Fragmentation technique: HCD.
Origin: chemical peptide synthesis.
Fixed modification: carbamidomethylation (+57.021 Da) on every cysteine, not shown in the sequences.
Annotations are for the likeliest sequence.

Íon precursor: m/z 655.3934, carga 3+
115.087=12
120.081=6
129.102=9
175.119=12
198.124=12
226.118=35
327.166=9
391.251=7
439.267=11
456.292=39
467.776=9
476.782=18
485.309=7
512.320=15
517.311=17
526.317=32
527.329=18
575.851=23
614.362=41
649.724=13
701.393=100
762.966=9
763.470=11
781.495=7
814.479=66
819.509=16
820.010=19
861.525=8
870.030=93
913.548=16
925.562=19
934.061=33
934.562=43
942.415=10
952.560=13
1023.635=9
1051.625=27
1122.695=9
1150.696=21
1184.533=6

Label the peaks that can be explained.
- 175.119: y1 +R
- 456.292: y4 +PAL
- 527.329: y5 +A
- 614.362: y6 +S
- 701.393: y7 +S
- 814.479: y8 +L
- 913.548: y9 +V
- 762.966: y15(2+)
- 819.509: y16(2+) +L
- 870.030: y17(2+) +T
- 934.061: y18(2+) +Q
- 226.118: b2 +PQ
- 327.166: b3 +T
- 952.560: b9
- 476.782: b9(2+)
- 1051.625: b10 +V
- 526.317: b10(2+)
- 1150.696: b11 +V
- 575.851: b11(2+)
- 439.267: y4-NH3
- 861.525: y17-NH3(2+)
- 467.776: b9-H2O(2+)
- 517.311: b10-H2O(2+)
- 198.124: a2
- 1023.635: a10
- 1122.695: a11
- 649.724: precursor-NH3(3+)
- 763.470: y15(2+) isotope
- 820.010: y16(2+) isotope
- 934.562: y18(2+) isotope

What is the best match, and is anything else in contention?
PQTLLRVGSVVLSSAPALR
Est. probability: 99%

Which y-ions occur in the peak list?
y1, y4, y5, y6, y7, y8, y9, y15, y16, y17 and y18.

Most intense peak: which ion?
You are looking at y7 at m/z 701.393, which corresponds to the last 7 residues (SSAPALR), charge 1+.

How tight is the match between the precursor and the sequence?
The m/z should be 655.3932 in theory, so the error is +0.3 ppm.